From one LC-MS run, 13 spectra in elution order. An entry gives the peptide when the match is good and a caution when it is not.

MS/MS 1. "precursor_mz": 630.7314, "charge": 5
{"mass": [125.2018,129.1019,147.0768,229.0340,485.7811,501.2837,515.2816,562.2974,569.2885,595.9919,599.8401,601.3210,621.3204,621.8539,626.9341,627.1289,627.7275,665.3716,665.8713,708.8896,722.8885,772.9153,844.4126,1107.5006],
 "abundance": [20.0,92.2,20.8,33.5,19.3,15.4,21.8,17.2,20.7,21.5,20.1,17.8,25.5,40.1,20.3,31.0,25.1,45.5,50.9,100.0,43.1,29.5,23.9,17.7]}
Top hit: KSSLREKDTATLNC(+57.02)QSSGSKPAARLTWR via the M+1 peak, probability 0.90
Cleavages seen: 7 of 27
Precursor neutral mass: 3148.621 Da (M+1 peak)
Residues the ladder does not order: K1-L12, G18-K20, P21-R28
Fragment annotation: y8++ = 485.7811; y11++ = 621.8539; precursor-NH3^5 = 627.1289; y12++ = 665.3716; b12++ = 665.8713; y13++ = 708.8896; b13++ = 722.8885; y14++ = 772.9153; y15-NH3++ = 844.4126

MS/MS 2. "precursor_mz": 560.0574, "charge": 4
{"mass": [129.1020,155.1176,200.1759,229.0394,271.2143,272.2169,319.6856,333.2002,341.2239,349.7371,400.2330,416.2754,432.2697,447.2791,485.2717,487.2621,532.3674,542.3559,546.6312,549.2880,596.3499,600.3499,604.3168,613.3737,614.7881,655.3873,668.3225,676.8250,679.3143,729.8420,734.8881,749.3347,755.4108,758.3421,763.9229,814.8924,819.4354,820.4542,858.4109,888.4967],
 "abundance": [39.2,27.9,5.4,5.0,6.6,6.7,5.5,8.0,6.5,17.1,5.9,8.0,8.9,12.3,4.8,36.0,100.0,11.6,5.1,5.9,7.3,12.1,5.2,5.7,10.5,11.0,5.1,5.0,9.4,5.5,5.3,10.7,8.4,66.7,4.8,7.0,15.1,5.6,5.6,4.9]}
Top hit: KNLLN(+0.98)GKGVRNQEGQISGARP, probability 0.75 or KN(+0.98)LLNGKGVRNQEGQISGARP, probability 0.15
Precursor neutral mass: 2236.200 Da
Fragment annotation for the leading candidate: y4 = 400.2330; y5 = 487.2621; b15+++ = 546.6312; y6 = 600.3499; y14++ = 734.8881; b14++ = 755.4108; b15++ = 819.4354

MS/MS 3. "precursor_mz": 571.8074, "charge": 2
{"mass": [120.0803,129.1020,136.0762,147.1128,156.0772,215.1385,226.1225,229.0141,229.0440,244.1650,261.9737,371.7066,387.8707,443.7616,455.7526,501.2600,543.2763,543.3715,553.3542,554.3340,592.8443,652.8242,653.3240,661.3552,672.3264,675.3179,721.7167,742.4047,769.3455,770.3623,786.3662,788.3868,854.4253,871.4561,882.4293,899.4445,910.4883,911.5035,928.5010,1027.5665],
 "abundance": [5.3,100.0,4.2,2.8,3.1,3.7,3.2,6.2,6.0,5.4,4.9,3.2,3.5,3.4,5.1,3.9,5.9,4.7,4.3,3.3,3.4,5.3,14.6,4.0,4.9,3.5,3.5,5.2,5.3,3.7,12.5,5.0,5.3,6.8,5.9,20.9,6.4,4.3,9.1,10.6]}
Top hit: KN(+0.98)GELENIKP, probability 0.80
Precursor neutral mass: 1141.600 Da
Fragment annotation: y2 = 244.1650; b5 = 543.2763; b7 = 786.3662; a8 = 871.4561; b8 = 899.4445

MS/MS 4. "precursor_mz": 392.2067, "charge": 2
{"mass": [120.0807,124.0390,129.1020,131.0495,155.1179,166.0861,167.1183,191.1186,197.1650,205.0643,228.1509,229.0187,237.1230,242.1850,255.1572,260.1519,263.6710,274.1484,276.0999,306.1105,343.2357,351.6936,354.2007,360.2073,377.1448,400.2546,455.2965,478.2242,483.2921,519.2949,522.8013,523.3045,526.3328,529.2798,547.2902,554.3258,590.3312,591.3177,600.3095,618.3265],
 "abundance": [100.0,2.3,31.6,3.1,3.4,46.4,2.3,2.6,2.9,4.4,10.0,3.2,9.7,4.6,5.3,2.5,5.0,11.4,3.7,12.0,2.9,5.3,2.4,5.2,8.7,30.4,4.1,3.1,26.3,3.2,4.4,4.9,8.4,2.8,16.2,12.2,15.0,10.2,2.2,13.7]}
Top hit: KLTGM(+15.99)AF, probability 0.99
Mass error: -1.0 ppm
Cleavages seen: 5 of 6
Precursor neutral mass: 782.399 Da
Peptide ends: one end was not made by the enzyme
Residues the ladder does not order: K1-L2
Fragment annotation: imm F = 120.0807; y1 = 166.0861; internal GM(+15.99) = 205.0643; y2 = 237.1230; b2 = 242.1850; b5++ = 274.1484; internal GM(+15.99)A = 276.0999; internal TGM(+15.99) = 306.1105; b3 = 343.2357; precursor-CH4SO++ = 360.2073; b4 = 400.2546; b5-CH4SO = 483.2921; a5 = 519.2949; b5-H2O = 529.2798; b5 = 547.2902; b6-CH4SO = 554.3258; a6 = 590.3312; b6 = 618.3265

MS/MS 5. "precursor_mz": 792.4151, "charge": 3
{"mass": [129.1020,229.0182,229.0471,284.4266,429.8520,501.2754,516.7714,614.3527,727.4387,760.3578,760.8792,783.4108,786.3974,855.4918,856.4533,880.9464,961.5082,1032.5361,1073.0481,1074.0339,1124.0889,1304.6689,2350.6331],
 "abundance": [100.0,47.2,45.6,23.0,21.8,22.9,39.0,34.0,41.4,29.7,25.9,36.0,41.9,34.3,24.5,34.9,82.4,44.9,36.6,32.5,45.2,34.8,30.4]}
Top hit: KTAAELLQSQGSQAGGSQTLKRD via the M+1 peak, probability 0.90
Cleavages seen: 8 of 22
Precursor neutral mass: 2374.223 Da (M+1 peak)
Residues the ladder does not order: K1-T2, A3-E5, S9-Q10, G11-Q13, G15-D23
Fragment annotation: b5 = 501.2754; y10++ = 516.7714; b6 = 614.3527; b7 = 727.4387; precursor-NH3+++ = 786.3974; b8 = 855.4918; y17++ = 880.9464; y9 = 961.5082; y10 = 1032.5361; y21++ = 1073.0481; y13 = 1304.6689

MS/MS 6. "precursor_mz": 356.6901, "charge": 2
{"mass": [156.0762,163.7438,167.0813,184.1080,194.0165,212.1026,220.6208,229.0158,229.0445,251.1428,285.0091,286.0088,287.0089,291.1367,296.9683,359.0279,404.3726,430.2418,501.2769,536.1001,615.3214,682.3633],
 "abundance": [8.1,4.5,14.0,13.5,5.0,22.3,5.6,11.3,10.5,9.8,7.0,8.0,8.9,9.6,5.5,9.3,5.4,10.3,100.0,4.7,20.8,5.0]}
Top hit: PNPASRA, probability 0.45
Precursor neutral mass: 711.366 Da
Fragment annotation: a2 = 184.1080; b2 = 212.1026; y5++ = 251.1428; y5 = 501.2769; y6 = 615.3214

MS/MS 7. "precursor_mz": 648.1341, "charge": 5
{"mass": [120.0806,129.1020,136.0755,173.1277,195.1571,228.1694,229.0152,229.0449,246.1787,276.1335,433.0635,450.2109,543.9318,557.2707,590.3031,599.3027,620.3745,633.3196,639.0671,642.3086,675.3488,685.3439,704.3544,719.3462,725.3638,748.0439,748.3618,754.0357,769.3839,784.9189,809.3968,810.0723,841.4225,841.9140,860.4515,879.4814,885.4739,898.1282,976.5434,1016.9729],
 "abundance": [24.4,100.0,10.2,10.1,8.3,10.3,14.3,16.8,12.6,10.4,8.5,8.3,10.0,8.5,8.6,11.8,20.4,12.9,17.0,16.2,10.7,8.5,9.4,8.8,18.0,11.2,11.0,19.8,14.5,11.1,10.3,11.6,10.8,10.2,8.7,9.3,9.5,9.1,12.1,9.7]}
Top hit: KVTVTNPDTGRYVHKDETMSPSTAFQVKV via the M+1 peak, probability 0.90
Cleavages seen: 6 of 28
Precursor neutral mass: 3235.634 Da (M+1 peak)
Residues the ladder does not order: K1-V2, T3-S20, S22-A24, F25-Q26, K28-V29
Fragment annotation: imm F = 120.0806; imm Y = 136.0755; y3++ = 173.1277; b2 = 228.1694; y2 = 246.1787; y5 = 620.3745; b20+++ = 754.0357; y8 = 879.4814; y9 = 976.5434

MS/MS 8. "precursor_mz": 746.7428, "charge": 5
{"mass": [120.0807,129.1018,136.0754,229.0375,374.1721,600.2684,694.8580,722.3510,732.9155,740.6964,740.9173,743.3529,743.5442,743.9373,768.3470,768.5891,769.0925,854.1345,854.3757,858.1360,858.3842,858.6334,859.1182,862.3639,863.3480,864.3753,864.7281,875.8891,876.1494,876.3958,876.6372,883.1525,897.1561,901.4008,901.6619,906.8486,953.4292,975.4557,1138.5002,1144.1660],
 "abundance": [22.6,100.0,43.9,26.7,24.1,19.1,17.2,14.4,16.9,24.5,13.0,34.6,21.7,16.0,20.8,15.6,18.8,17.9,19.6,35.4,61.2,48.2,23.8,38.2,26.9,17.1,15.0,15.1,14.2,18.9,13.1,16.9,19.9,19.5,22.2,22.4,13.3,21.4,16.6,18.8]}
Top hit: KTAPFDSRFPNQNQTRNC(+57.02)WQN(+0.98)YLDFHRC(+57.02)Q, probability 0.10 or KTAPFDSRFPNQNQTRN(+0.98)C(+57.02)WQNYLDFHRC(+57.02)Q, probability 0.10 or KTAPFDSRFPNQNQTRNC(+57.02)WQNYLDFHRC(+57.02)Q via the M+1 peak, probability 0.10 or KTAPFDSRFPNQN(+0.98)QTRNC(+57.02)WQNYLDFHRC(+57.02)Q, probability 0.10
Precursor neutral mass: 3728.678 Da
Fragment annotation for the leading candidate: imm F = 120.0807; imm Y = 136.0754; y5++ = 374.1721; y4 = 600.2684; b13-H2O++ = 743.3529; y6 = 862.3639; b21+++ = 864.7281; y7 = 975.4557; y8 = 1138.5002

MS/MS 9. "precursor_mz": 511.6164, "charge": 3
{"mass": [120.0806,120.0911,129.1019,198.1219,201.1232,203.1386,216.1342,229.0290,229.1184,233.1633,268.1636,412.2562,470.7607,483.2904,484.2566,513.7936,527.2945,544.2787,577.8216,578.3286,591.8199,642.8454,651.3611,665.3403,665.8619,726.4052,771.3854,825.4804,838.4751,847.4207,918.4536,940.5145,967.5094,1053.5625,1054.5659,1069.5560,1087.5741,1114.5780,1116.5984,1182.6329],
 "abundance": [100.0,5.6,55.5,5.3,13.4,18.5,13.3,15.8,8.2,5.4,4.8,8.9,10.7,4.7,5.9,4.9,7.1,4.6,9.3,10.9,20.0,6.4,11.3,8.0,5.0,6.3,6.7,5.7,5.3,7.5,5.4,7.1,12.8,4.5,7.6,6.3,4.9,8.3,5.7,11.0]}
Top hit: KSPVAKDVDLEFLA via the M+1 peak, probability 0.99
Cleavages seen: 9 of 13
Precursor neutral mass: 1531.827 Da (M+1 peak)
Residues the ladder does not order: K1-S2, P3-V4, K6-D7, L13-A14
Fragment annotation: imm F = 120.0806; b2-H2O = 198.1219; internal DL-CO = 201.1232; y2 = 203.1386; b2 = 216.1342; internal DL = 229.1184; internal PVA = 268.1636; b4 = 412.2562; b9++ = 470.7607; b5 = 483.2904; b10++ = 527.2945; b11++ = 591.8199; b7 = 726.4052; b8 = 825.4804; b9 = 940.5145; b11 = 1182.6329

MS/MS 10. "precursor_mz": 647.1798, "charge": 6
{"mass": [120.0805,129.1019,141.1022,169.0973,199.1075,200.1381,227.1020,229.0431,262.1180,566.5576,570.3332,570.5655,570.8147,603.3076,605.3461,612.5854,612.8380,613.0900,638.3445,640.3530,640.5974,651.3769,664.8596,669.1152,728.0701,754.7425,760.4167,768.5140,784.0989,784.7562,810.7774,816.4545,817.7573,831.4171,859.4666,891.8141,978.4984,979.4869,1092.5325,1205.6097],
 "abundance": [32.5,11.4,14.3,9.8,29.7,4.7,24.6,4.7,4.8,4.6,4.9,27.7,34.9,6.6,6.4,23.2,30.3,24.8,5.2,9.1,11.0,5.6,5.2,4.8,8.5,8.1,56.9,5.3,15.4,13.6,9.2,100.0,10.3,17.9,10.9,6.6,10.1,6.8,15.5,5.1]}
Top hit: KSQSLTN(+0.98)AFNLPEPAPPRPSLSQDEVKAETIRSLR, probability 0.65 or KSQ(+0.98)SLTNAFNLPEPAPPRPSLSQDEVKAETIRSLR, probability 0.15
Precursor neutral mass: 3877.035 Da
Fragment annotation for the leading candidate: imm F = 120.0805; internal PA-CO = 141.1022; internal PA = 169.0973; b2-NH3 = 199.1075; internal KA = 200.1381; internal PE = 227.1020; internal FN = 262.1180; b11++ = 603.3076; y11++ = 651.3769; y19+++ = 728.0701; y20+++ = 760.4167; y21+++ = 784.0989; y14++ = 816.4545; b8 = 831.4171; y23+++ = 859.4666; y24+++ = 891.8141; b9 = 978.4984; b10 = 1092.5325; b11 = 1205.6097

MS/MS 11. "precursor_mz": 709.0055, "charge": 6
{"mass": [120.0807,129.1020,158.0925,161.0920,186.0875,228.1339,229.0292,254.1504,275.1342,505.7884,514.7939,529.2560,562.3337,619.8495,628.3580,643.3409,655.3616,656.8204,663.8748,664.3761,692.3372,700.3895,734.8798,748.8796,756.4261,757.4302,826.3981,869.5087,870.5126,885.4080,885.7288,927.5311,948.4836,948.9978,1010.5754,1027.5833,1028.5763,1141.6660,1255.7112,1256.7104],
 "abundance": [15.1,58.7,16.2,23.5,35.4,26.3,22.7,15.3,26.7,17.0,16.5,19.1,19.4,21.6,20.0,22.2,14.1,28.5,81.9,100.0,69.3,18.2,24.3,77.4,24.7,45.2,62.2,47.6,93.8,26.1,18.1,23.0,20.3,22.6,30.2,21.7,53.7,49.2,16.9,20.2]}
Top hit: KC(+57.02)DPDAARAIVDALPPPC(+57.02)ESAC(+57.02)TVPTDVDKWFHHQKN via the M+3 peak, probability 0.60
Precursor neutral mass: 4247.989 Da (M+3 peak)
Fragment annotation: imm F = 120.0807; b12++ = 656.8204; b13++ = 692.3372; b14++ = 748.8796; y13++ = 826.3981

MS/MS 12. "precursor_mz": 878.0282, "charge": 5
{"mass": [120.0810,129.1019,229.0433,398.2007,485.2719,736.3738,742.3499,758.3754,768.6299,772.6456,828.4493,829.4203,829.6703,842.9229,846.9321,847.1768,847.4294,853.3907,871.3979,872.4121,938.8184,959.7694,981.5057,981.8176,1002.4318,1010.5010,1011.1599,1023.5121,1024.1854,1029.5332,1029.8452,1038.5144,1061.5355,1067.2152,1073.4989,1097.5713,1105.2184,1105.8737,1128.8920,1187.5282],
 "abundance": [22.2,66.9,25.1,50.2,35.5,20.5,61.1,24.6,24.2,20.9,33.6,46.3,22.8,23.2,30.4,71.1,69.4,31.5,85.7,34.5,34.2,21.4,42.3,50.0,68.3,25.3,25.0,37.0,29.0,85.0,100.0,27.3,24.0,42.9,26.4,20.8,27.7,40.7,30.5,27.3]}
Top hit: KLQN(+0.98)QRGGRIFLQDIKKPDC(+57.02)DDWESGLNAMEC(+57.02)ALHLE, probability 0.65 or KLQ(+0.98)NQRGGRIFLQDIKKPDC(+57.02)DDWESGLNAMEC(+57.02)ALHLE, probability 0.05 or KLQNQRGGRIFLQ(+0.98)DIKKPDC(+57.02)DDWESGLNAMEC(+57.02)ALHLE, probability 0.05
Precursor neutral mass: 4385.105 Da
Fragment annotation for the leading candidate: imm F = 120.0810; y3 = 398.2007; b4 = 485.2719; y6 = 742.3499; b14++ = 828.4493; y7-H2O = 853.3907; y7 = 871.3979; b24+++ = 981.5057; y8 = 1002.4318; b25+++ = 1010.5010; b27+++ = 1067.2152; b28+++ = 1105.2184; b29+++ = 1128.8920; y10 = 1187.5282

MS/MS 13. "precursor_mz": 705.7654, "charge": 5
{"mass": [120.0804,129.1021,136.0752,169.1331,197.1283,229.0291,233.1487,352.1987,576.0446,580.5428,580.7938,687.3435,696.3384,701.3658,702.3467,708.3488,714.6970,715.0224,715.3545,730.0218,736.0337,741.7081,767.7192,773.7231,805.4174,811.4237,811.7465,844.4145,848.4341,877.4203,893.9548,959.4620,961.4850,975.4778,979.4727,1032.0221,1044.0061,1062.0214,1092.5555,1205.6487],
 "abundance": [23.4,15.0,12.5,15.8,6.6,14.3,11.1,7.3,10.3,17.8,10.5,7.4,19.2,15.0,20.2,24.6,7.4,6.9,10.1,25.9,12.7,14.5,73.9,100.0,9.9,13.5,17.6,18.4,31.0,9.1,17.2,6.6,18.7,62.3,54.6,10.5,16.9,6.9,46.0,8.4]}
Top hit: KLAMQEFMILPVGAESFRDAMRLGAEVYHTL via the M+1 peak, probability 0.60
Precursor neutral mass: 3523.791 Da (M+1 peak)
Fragment annotation: imm F = 120.0804; imm Y = 136.0752; internal PV-CO = 169.1331; internal PV = 197.1283; y2 = 233.1487; y3-H2O = 352.1987; b6 = 701.3658; y19+++ = 708.3488; y21+++ = 773.7231; y22+++ = 811.4237; b7 = 848.4341; b8 = 979.4727; y19++ = 1062.0214; b9 = 1092.5555; b10 = 1205.6487

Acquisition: Sample source (organism): Homo sapiens. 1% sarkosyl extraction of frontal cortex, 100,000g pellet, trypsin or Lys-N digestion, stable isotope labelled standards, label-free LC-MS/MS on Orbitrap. Digestion of the proteins employed Lys-N. Data were collected with HCD fragmentation on Orbitrap Eclipse.